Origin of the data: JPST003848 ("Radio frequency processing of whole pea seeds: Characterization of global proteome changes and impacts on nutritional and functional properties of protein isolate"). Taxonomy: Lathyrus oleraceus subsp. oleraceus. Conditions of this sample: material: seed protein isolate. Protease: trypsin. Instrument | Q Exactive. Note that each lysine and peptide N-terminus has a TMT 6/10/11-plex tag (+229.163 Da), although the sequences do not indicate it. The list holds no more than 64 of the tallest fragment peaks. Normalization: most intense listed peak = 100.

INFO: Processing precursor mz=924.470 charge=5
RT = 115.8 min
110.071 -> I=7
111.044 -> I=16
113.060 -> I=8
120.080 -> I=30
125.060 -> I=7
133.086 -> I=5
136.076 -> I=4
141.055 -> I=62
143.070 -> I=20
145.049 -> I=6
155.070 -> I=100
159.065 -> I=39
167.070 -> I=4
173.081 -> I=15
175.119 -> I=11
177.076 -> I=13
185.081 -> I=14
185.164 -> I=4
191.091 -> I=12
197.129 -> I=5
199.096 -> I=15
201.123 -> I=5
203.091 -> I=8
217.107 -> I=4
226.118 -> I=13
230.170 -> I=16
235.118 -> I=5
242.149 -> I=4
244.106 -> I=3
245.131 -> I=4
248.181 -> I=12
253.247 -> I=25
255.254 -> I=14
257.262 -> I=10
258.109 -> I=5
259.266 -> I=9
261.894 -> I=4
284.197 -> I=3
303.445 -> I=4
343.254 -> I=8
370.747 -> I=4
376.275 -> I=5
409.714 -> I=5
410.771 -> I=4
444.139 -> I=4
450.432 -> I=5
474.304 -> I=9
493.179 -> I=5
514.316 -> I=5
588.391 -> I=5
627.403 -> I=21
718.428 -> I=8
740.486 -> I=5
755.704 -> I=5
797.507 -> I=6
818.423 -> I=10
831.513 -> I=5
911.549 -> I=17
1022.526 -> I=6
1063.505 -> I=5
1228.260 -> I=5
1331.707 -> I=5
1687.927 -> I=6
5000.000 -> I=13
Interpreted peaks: F immonium = 120.080, y1 = 175.119, cleaved tag = 230.170, b1 = 343.254, y4 = 474.304, b3 = 514.316, b4 = 627.403, y6 = 718.428, b5 = 740.486, b6 = 797.507, y14++ = 818.423, y7 = 831.513, b7 = 911.549
Likeliest peptide: INGLLGNIDANTGDPQVGWDTDQFLVDIQEATM[Oxidation]IMLSVIR [strong, 90%]
Modifications: oxidation on M33; Intensity explained: 21%; Backbone bonds with an ion: 11 of 39; Source protein: Xylose isomerase (KIW84_040385, A0A9D4XA28)